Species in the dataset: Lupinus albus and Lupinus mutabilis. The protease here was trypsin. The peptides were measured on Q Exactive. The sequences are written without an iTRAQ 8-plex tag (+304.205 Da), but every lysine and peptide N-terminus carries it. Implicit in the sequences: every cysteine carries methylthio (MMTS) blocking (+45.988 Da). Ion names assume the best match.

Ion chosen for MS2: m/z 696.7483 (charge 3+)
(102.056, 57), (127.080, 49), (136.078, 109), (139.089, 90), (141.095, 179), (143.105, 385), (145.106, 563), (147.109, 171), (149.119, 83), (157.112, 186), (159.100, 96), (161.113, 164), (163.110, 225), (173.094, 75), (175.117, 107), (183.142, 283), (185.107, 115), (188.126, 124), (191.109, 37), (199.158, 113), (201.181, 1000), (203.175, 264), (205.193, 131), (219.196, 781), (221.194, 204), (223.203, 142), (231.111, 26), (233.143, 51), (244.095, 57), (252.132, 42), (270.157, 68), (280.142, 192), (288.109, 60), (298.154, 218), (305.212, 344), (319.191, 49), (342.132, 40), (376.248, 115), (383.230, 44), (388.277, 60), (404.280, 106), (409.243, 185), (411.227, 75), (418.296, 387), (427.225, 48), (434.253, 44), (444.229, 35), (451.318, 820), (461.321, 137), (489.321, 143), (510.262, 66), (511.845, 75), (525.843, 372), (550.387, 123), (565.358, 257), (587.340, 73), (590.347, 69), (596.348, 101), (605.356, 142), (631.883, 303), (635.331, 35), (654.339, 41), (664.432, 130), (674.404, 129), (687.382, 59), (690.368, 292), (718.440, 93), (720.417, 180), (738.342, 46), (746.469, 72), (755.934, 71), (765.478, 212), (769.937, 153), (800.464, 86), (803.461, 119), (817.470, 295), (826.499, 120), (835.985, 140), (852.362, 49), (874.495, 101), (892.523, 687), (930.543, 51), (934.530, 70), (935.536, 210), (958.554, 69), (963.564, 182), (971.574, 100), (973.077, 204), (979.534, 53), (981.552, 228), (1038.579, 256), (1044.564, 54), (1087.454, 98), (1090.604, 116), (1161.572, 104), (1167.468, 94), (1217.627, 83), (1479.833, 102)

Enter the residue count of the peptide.
It contains 10 residues.

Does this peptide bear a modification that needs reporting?
Negative.

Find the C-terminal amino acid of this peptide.
That is lysine (K).

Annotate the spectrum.
y1 +K 451.32; y2 +V 550.39; y4 +EF 826.50; y6 +PD 1038.58; y8 2+ +KE 800.46; y9 2+ +A 835.99; b1 +L 418.30; b3 2+ +AK 461.32; b4 2+ +E 525.84; b6 2+ +PD 631.88; b8 2+ +EF 769.94; imm. E 102.06; cleaved tag 305.21

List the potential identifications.
LAKEPDEFVK
Assignment confidence: 90%
Close rivals: none close

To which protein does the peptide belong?
Biotin carboxylase (Lalb_Chr09g0331941, A0A6A4Q1C1, Lupinus albus), residues 252 to 261; the same sequence is also encoded elsewhere (other genes: 1).